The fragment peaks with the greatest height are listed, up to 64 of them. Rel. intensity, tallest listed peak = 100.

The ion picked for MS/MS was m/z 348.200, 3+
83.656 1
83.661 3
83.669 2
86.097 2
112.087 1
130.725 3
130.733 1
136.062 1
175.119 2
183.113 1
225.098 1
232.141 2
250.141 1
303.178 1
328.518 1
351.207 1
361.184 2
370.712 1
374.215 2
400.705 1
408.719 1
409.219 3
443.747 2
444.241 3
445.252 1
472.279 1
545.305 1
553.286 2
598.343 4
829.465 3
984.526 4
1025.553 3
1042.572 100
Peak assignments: y1 (175.119) | y2 (303.178) | y3 (374.215) | y4 (445.252) | y7 (829.465) | b5 (598.343) | b7(2+) (370.712) | immonium L/I (86.097) | immonium R-NH3 (112.087)
Sequences that fit:
1. GRLRDAAQR (confidence 0.90)
Modifications: none
Formula: C41H75N19O13
Calculated monoisotopic mass: 1041.5792 Da
Share of listed intensity explained: 12%
Backbone bonds with an ion: 5 of 8
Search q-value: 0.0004
Residues whose order the peaks leave open: G1-R2, L3-D5

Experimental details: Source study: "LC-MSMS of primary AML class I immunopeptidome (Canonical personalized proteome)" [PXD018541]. The sample was obtained from Homo sapiens. Recorded for this sample: material: xenograft tumor from NSG mouse; clinical group: acute myeloid leukemia; extract: MHC class I peptides. Keep in mind that nobody digested this sample with a protease before measuring it. The peptides were measured on Q Exactive HF.